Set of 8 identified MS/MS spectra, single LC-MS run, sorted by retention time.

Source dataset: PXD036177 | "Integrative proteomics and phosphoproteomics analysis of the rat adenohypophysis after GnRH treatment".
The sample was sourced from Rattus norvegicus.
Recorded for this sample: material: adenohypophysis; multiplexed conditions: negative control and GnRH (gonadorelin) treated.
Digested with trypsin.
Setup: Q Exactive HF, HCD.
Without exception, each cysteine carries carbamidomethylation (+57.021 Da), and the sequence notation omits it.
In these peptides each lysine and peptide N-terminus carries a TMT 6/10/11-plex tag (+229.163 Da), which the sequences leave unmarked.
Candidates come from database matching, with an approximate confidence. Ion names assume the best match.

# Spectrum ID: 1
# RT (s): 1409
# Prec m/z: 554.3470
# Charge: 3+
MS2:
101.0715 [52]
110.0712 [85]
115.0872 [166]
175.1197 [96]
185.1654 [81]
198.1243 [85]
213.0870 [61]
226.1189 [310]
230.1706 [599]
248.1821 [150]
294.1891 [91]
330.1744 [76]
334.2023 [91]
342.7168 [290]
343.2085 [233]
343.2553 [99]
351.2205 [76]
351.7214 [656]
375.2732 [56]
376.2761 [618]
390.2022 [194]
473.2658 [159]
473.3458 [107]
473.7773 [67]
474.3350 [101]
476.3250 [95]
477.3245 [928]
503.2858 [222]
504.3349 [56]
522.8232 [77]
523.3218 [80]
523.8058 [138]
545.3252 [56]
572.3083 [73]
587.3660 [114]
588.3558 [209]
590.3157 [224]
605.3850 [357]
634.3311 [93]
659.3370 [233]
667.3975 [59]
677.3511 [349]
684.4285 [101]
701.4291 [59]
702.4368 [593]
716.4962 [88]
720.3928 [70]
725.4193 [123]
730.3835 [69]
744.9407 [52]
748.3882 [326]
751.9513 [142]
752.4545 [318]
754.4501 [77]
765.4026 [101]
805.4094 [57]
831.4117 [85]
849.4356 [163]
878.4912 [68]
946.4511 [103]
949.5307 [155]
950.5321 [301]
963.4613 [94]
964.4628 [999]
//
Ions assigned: y1 +K 376.2761; y2 +Q 504.3349; y4 +VI 716.4962; b4++ 473.2658; Imm-Q 101.0715; tag ion 230.1706
Candidate: ENKDVIQK
How sure: strong

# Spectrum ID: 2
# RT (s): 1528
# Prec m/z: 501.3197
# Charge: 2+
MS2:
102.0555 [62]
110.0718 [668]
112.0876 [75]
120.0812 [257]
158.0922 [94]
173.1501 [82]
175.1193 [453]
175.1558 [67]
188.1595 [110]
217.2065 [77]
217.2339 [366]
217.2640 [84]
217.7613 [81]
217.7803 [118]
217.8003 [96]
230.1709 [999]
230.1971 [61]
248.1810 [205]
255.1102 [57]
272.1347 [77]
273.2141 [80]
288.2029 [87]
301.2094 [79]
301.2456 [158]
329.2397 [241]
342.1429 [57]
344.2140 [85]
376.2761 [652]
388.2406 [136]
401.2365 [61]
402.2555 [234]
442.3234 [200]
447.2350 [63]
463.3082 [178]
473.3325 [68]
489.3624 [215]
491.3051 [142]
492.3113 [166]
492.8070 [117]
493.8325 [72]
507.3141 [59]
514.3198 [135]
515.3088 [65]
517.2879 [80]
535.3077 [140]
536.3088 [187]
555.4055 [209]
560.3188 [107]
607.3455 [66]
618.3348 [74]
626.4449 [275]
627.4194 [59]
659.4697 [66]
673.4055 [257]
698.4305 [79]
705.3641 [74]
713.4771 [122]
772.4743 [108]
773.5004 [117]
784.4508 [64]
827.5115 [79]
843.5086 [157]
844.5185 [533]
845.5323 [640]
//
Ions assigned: y1 +R 175.1193; y4 +ASN 447.2350; y5 +L 560.3188; y6 +I 673.4055; b1 +V 329.2397; b2 +I 442.3234; b3 +L 555.4055; b4 +A 626.4449; b5 +S 713.4771; b6 +N 827.5115; y1-NH3 158.0922; y2-NH3 272.1347; a1 301.2456; parent-H2O++ 492.3113; parent-NH3++ 492.8070; Imm-R-NH3 112.0876; tag ion 230.1709
Candidate: VILASNR
How sure: very strong

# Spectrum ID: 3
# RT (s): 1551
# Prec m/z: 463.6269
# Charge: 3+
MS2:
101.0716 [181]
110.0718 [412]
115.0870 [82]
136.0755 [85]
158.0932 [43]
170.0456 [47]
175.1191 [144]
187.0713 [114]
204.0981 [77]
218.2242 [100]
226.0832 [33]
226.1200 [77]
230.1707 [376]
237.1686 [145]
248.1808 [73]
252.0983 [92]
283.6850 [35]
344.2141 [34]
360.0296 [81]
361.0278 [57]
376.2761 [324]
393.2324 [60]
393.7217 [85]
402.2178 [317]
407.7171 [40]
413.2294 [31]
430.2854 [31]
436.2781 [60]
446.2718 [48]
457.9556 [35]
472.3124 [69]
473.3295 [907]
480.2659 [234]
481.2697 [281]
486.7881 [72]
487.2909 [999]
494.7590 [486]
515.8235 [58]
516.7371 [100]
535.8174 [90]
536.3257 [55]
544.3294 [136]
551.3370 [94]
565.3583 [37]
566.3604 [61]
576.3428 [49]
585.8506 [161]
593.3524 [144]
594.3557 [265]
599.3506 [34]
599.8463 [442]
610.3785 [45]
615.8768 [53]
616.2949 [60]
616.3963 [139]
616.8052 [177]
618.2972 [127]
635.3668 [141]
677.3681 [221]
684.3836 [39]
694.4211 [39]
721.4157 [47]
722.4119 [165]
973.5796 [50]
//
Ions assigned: y1 +R 175.1191; y4 +SAL 446.2718; b5++ 515.8235; b6++ +A 551.3370; y1-NH3 158.0932; parent-NH3+++ 457.9556; tag ion 230.1707
Candidate: KNLESALR
How sure: strong

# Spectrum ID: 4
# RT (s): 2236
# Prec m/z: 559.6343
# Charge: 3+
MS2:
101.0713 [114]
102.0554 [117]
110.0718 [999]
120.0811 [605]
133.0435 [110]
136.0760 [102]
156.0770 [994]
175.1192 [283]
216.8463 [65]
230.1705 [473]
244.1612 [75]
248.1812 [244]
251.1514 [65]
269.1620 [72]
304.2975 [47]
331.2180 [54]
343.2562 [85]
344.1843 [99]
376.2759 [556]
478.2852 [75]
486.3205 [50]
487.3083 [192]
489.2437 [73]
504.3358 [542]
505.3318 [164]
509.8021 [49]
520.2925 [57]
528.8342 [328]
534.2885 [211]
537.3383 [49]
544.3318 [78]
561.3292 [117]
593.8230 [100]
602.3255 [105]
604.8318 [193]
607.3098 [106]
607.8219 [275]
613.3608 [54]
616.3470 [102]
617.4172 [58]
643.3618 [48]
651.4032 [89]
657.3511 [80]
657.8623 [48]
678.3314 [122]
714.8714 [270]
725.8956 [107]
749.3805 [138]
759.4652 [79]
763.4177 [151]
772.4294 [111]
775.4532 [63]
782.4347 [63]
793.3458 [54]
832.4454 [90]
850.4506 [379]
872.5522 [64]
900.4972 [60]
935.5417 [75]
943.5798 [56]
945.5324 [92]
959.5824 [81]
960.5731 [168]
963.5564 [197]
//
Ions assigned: y1 +R 175.1192; y4 +EQG 489.2437; y5 +L 602.3255; y7 +GL 772.4294; y8 +Q 900.4972; b1 +T 331.2180; b4 +M[Oxidation]EA 678.3314; Imm-Q 101.0713; Imm-E 102.0554; tag ion 230.1705
Candidate: TM[Oxidation]EAVQGLLEQGR
How sure: strong

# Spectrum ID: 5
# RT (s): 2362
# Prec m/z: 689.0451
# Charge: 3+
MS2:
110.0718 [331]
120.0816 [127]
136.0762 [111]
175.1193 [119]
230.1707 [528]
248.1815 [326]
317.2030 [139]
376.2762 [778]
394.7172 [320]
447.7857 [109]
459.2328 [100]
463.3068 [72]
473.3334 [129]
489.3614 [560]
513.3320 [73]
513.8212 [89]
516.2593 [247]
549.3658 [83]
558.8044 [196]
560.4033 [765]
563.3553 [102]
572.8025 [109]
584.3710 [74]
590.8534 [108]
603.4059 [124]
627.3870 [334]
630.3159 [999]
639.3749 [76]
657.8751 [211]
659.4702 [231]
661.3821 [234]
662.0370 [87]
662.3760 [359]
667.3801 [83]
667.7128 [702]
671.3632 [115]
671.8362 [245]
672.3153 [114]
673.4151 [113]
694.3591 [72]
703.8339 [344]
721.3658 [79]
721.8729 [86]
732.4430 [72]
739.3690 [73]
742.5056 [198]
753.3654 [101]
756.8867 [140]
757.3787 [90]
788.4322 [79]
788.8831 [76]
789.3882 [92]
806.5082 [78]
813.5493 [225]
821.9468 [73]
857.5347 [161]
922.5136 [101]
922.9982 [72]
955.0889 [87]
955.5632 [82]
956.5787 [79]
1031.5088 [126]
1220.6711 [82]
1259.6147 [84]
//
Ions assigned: y1 +K 376.2762; y2 +L 489.3614; y3 +A 560.4033; y4 +V 659.4702; y5 +M[Oxidation] 806.5082; b4 788.4322; b4++ 394.7172; b5++ +E 459.2328; b6 +N 1031.5088; b6++ 516.2593; b7++ +I 572.8025; b8 +D 1259.6147; b8++ 630.3159; b9++ +M[Oxidation] 703.8339; b10++ +V 753.3654; b11++ +A 788.8831; y5-CH4SO 742.5056; y6-CH4SO 857.5347; parent-CH4SO+++ 667.7128; tag ion 230.1707; b11++ 13C 789.3882
Candidate: RWTDENIDM[Oxidation]VALK
How sure: very strong

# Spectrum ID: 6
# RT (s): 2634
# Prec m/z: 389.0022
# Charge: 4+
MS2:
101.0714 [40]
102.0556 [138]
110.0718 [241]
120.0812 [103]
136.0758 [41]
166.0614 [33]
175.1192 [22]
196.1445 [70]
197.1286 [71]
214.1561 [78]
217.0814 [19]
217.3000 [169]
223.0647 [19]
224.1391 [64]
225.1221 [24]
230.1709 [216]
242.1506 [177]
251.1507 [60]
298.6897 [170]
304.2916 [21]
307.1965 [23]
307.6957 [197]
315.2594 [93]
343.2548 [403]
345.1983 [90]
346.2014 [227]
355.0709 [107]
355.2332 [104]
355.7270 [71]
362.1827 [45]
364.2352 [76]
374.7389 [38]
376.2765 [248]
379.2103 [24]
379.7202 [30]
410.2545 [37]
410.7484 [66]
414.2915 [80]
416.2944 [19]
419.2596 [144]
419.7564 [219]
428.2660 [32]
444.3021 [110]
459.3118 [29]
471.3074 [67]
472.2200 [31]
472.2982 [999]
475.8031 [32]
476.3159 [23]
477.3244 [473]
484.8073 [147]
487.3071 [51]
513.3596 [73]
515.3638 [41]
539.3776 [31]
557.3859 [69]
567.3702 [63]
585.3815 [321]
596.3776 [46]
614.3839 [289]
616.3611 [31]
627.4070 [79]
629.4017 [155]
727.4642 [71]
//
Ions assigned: y1 +K 376.2765; y2 +T 477.3244; y3 +H 614.3839; y3++ 307.6957; y4 +I 727.4642; y4++ 364.2352; y5++ +Q 428.2660; y6++ +L 484.8073; b1 +L 343.2548; b2 +E 472.2982; b3 +I 585.3815; y2-H2O 459.3118; y3-H2O 596.3776; y3-H2O++ 298.6897; y4-H2O++ 355.2332; y4-NH3++ 355.7270; y5-H2O++ 419.2596; y5-NH3++ 419.7564; y6-H2O++ 475.8031; b3-H2O 567.3702; a1 315.2594; a2 444.3021; a3 557.3859; internal-LQ-CO 214.1561; internal-LQ 242.1506; internal-IH 251.1507; internal-QIH 379.2103; Imm-Q 101.0714; Imm-E 102.0556; Imm-H 110.0718; tag ion 230.1709
Candidate: LEILQIHTK
How sure: very strong

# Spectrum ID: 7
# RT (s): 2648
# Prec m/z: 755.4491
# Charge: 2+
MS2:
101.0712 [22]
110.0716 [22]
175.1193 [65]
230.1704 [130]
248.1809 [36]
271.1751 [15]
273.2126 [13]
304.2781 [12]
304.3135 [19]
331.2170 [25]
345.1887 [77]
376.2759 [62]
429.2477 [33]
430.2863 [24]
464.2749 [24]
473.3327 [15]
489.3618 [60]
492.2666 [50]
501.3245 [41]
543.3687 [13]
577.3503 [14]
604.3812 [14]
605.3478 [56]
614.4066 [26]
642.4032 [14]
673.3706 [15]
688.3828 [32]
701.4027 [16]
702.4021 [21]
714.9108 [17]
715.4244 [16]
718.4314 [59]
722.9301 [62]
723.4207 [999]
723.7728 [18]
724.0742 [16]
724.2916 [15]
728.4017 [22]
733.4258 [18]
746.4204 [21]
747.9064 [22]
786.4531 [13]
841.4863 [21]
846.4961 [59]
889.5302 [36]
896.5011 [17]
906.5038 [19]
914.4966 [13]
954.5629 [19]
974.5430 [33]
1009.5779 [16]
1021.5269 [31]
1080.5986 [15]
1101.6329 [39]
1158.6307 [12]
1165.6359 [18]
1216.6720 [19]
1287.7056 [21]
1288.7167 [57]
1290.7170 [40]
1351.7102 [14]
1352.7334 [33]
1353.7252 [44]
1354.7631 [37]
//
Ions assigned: y1 +K 376.2759; y2 +L 489.3618; y3 +D 604.3812; y4 +E 733.4258; y5 +Y 896.5011; y6 +L 1009.5779; y7 +A 1080.5986; b1 +T 331.2170; b2 +V 430.2863; b3 +A 501.3245; b4 +L 614.4066; b6 +YE 906.5038; b7 +D 1021.5269; y4-H2O 715.4244; a3 473.3327; tag ion 230.1704
Candidate: TVALYEDLK
How sure: strong
Apparently also in the isolation window: DFLLQQTM[Oxidation]LR, 2+, precursor 755.42. Ions: y1 175.1193; b2 492.2666; b3 605.3478; b4 718.4314; b5 846.4961; b6 974.5430; y9 1165.6359

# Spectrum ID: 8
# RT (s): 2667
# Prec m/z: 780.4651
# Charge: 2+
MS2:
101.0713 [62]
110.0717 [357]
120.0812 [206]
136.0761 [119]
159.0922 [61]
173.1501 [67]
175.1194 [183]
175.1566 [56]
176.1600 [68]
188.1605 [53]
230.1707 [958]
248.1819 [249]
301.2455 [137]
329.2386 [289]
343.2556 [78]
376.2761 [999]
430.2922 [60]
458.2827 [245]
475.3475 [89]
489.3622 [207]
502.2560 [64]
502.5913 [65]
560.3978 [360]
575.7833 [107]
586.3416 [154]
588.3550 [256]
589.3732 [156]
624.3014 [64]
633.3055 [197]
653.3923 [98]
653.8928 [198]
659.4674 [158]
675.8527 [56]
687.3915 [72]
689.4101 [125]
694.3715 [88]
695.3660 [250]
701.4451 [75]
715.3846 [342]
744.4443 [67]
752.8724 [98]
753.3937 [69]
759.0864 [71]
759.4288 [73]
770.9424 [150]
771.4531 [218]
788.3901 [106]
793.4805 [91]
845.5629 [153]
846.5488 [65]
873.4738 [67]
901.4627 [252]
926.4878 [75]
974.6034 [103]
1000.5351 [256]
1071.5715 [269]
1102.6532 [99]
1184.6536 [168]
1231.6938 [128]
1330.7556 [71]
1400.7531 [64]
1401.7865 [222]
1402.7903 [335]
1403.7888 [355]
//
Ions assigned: y1 +K 376.2761; y2 +I 489.3622; y3 +A 560.3978; y4 +V 659.4674; y7 +QEW 1102.6532; y8 +E 1231.6938; b1 +V 329.2386; b2 +E 458.2827; b3 +Q 586.3416; b4 +E 715.3846; b5 +W 901.4627; b6 +V 1000.5351; b7 +A 1071.5715; b8 +I 1184.6536; a1 301.2455; a2 430.2922; a4 687.3915; a5 873.4738; parent-H2O++ 771.4531; Imm-Q 101.0713; Imm-W 159.0922; tag ion 230.1707
Candidate: VEQEWVAIK
How sure: very strong